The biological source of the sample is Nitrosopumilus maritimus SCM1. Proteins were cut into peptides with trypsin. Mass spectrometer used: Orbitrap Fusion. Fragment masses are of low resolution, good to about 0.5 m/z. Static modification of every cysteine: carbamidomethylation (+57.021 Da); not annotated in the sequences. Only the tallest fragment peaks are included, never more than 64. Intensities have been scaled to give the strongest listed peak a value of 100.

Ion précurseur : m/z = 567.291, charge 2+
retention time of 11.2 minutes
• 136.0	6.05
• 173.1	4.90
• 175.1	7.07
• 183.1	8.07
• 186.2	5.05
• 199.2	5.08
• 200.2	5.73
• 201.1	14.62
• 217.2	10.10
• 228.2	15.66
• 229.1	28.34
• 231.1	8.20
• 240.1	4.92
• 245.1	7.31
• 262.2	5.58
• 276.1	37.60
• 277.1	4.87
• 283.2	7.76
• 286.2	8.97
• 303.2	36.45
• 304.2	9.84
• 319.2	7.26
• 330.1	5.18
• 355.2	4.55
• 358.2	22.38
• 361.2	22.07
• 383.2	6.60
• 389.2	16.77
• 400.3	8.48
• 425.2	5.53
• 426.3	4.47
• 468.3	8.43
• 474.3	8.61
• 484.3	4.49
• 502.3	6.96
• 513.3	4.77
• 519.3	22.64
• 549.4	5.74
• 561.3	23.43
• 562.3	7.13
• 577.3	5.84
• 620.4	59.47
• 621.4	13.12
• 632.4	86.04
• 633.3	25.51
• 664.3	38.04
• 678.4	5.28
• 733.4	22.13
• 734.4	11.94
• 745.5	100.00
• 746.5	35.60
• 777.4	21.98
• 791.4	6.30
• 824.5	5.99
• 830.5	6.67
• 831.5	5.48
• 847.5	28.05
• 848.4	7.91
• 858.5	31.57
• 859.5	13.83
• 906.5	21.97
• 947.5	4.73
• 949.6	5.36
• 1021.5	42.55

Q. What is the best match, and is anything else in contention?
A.
1. SGMILANQSGR	firm

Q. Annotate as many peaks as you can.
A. 175.1 -> y1 | 319.2 -> y3 | 561.3 -> y5 | 632.4 -> y6 | 745.5 -> y7 | 858.5 -> y8 | 276.1 -> b3 | 389.2 -> b4 | 502.3 -> b5 | 484.3 -> b5-18 | 361.2 -> a4 | 474.3 -> a5 | 562.3 -> y5 isotope | 633.3 -> y6 isotope | 746.5 -> y7 isotope | 859.5 -> y8 isotope